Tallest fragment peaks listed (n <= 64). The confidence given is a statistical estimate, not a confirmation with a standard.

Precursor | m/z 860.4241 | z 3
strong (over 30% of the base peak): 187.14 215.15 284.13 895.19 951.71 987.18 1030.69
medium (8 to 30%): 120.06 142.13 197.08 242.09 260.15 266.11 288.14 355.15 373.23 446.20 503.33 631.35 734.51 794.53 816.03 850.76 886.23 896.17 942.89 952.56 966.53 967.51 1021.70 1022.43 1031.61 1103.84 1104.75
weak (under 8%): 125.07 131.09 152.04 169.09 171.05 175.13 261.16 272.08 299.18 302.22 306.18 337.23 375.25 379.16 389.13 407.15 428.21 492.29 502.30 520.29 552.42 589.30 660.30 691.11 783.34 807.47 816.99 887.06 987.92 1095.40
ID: LTSAFSALASYSYNHATYQQTVR (0.99)
Theoretical neutral mass: 2578.2452 Da; Mass error: +2.0 ppm; Explained intensity: 65%; Bonds covered: 17 of 22; Source protein: TonB-dependent receptor (NS258_01880, A0A147JCM9); Protein positions: 653-675; Observed mass: 2578.250 Da
Peak labels:
  120.06 F immonium
  175.13 y1
  187.14 a2
  197.08 b2-H2O
  215.15 b2
  284.13 b3-H2O
  302.22 b3
  355.15 b4-H2O
  373.23 b4
  375.25 y3
  492.29 a5
  502.30 b5-H2O
  503.33 y4
  520.29 b5
  552.42 y9²⁺
  589.30 b6-H2O
  631.35 y5
  660.30 b7-H2O
  691.11 y11²⁺
  734.51 y12²⁺
  794.53 y6
  816.03 y13²⁺
  895.19 y15²⁺
  951.71 y16²⁺
  966.53 y8
  967.51 y8+i
  987.18 y17²⁺
  1021.70 y18-H2O²⁺
  1030.69 y18²⁺

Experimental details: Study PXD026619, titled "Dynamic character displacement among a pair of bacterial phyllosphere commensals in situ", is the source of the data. Organisms in this study: Rhizobium sp. Leaf68 and Sphingomonas sp. Leaf257. Two leaf commensal bacteria, Sphingomonas Leaf257 and Rhizobium Leaf68, were recovered from Arabidopsis phyllosphere after mono- or co-colonization and their proteomes compared. Growth on agar served as a reference to in planta conditions. The aim was to test whether co-occurrence shifts proteome allocation. Cleaved with trypsin. MS2 spectra: HCD, acquired on Orbitrap Fusion. Expect fragment mass errors of up to 0.5 m/z.